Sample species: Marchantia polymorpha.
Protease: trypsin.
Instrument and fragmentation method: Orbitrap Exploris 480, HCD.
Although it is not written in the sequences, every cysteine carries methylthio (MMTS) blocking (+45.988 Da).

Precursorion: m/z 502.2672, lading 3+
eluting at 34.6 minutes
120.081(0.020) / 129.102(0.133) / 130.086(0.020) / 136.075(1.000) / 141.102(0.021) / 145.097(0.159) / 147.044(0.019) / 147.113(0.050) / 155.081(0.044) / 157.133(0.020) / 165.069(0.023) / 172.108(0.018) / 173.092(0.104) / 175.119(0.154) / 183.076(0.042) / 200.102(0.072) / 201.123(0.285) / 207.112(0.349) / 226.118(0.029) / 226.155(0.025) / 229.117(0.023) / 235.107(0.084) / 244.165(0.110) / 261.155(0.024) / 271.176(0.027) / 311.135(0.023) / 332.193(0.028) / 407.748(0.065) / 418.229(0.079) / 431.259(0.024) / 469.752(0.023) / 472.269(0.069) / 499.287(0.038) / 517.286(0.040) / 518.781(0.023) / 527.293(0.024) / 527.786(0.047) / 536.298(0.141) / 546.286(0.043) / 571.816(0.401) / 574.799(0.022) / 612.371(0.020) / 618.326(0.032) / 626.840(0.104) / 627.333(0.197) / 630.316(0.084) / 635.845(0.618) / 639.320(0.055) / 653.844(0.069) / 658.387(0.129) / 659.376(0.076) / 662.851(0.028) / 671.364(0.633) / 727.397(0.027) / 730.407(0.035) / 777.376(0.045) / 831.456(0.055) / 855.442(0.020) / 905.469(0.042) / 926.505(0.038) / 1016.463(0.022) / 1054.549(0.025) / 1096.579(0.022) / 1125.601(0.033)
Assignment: YAQAQERPSSVIR (confidence 99%)
Formula: C64H105N21O21; Calculated mass: 1503.7794 Da; Precursor error: +0.3 ppm; Protein: Glutamyl-tRNA(Gln) amidotransferase subunit A, chloroplastic/mitochondrial (GATA, A0A176WIP2); Taxon: Marchantia polymorpha; Precursor neutral mass: 1503.780 Da; Specificity: one end was not made by the enzyme; Stretches of unproven order: P8-I12
Marked peaks: immonium Y = 136.075, internal-AQ-CO = 172.108, y1 = 175.119, internal-AQ = 200.102, a2 = 207.112, b2 = 235.107, y2-NH3 = 271.176, y7^2 = 407.748, y8^2 = 472.269, y9-H2O^2 = 527.293, y9-NH3^2 = 527.786, y9^2 = 536.298, y10^2 = 571.816, y11-H2O^2 = 626.840, y11-NH3^2 = 627.333, y11^2 = 635.845, y6 = 658.387, y12-NH3^2 = 662.851, y12^2 = 671.364, y8-NH3 = 926.505, y10-NH3 = 1125.601